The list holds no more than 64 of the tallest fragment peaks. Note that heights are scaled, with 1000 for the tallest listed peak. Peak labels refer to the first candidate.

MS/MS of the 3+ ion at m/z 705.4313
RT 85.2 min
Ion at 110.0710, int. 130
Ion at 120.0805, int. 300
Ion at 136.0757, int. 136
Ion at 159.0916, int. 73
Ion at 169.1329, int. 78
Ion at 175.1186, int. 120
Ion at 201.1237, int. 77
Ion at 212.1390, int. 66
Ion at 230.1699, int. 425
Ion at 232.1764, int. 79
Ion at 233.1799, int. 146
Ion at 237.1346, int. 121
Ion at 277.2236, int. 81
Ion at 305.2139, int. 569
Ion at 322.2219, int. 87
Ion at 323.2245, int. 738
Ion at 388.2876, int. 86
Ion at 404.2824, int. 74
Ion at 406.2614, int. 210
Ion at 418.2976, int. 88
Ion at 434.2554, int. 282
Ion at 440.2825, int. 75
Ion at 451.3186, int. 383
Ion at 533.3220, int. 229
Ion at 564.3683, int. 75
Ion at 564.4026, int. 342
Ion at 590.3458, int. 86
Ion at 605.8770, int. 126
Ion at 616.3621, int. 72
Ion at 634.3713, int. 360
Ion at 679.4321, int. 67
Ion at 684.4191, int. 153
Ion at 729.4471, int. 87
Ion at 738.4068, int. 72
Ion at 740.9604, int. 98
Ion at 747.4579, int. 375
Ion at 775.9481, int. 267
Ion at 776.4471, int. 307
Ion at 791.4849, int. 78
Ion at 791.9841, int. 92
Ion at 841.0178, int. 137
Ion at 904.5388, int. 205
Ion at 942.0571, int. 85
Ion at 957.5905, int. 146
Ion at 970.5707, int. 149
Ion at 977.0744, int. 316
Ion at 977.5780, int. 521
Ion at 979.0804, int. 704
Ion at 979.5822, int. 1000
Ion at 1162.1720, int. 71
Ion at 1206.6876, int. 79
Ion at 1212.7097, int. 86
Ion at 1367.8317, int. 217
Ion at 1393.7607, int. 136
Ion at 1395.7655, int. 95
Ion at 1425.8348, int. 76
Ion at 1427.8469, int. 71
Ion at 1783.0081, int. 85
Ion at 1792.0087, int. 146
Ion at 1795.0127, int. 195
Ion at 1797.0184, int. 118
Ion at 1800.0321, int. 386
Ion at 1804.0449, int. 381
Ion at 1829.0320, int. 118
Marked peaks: 305.2139 -> cleaved tag, 406.2614 -> a1, 434.2554 -> b1, 451.3186 -> y1, 533.3220 -> b2, 564.4026 -> y2, 605.8770 -> b8(2+), 616.3621 -> b3-18, 634.3713 -> b3, 679.4321 -> y3, 684.4191 -> y9(2+), 729.4471 -> b4-18, 740.9604 -> y10(2+), 747.4579 -> b4, 775.9481 -> b11(2+), 776.4471 -> b11(2+) M+1, 791.4849 -> y11(2+), 791.9841 -> y11(2+) M+1, 841.0178 -> y12(2+), 904.5388 -> y5, 957.5905 -> b6, 1367.8317 -> y9
Best hit: (tmtpro)-EVTLPLPRPQDLK(tmtpro)
Probability: 99%
Calculated mass: 2113.2756 Da | Bonds covered: 9 of 12 | Protein match: Collagen alpha-1(XII) chain (COL12A1, Q99715) | Residues: 1561-1573 | Species: Homo sapiens

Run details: Sample origin: Homo sapiens. The proteins were cleaved with trypsin. The instrument in this experiment was Orbitrap Exploris 480; ions were fragmented by HCD.